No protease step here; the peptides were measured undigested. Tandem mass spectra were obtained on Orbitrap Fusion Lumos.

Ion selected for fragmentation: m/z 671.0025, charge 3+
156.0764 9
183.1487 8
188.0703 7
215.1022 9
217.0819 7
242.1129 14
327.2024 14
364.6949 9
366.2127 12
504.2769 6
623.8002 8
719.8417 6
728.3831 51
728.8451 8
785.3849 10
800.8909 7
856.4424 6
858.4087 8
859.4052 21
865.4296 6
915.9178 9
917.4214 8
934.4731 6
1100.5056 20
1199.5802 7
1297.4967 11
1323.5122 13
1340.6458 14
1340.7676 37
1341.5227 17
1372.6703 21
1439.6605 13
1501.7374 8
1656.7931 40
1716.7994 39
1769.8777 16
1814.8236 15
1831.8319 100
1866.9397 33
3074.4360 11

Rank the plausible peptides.
SGPLSLQEVDEQPQHPLH [confident]

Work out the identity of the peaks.
156.08 is y1; 242.11 is b3; 364.69 is y6^2; 366.21 is y3; 719.84 is y12-18^2; 728.38 is y6; 728.85 is y12^2; 785.38 is y13^2; 856.44 is y7; 1100.51 is y9; 1199.58 is y10; 1439.66 is y12-17; 1656.79 is y14; 1769.88 is y15; 1866.94 is y16

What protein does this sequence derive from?
Phosphatidylethanolamine-binding protein 1 (PEBP1, P30086), residues 9 to 26.

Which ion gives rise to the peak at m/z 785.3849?
The peak at m/z 785.3849 is y13^2: the last 13 residues (LQEVDEQPQHPLH), charge 2+.

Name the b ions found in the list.
b3.

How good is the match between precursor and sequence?
The computed m/z is 671.0008; the error is therefore +2.5 ppm.